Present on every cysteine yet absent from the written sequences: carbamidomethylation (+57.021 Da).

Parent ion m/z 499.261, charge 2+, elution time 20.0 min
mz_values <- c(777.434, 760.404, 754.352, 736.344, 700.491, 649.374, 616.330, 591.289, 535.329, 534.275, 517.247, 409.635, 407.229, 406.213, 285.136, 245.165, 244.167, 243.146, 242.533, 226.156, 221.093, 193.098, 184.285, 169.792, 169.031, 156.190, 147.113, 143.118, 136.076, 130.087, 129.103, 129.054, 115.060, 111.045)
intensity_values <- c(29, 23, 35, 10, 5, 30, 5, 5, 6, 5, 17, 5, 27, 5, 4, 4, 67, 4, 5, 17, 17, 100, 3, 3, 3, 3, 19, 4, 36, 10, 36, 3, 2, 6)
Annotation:
129.103	y1-H2O+
130.087	y1-NH3+
136.076	Y immonium
147.113	y1+
193.098	a2+
221.093	b2+
226.156	y2-H2O+
243.146	int. NK
244.167	y2+
407.229	y3+
535.329	y4+
591.289	b5+
649.374	y5+
736.344	b6-H2O+
754.352	b6+
760.404	y6-NH3+
777.434	y6+
Peptide call: GYQNKYPK
Est. probability: 0.99
PTMs: none | Elemental formula: C46H68N12O13 | Cleavages seen: 6 of 7 | Protein match: Chondroitin sulfate synthase 3 (CHSY3, Q70JA7) | Protein positions: 676-683 | Organism: Homo sapiens | Measured neutral mass: 996.507 Da | Stretches of unproven order: G1-Y2

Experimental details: Species: Homo sapiens. Proteins were digested with trypsin. The fragments were produced by HCD.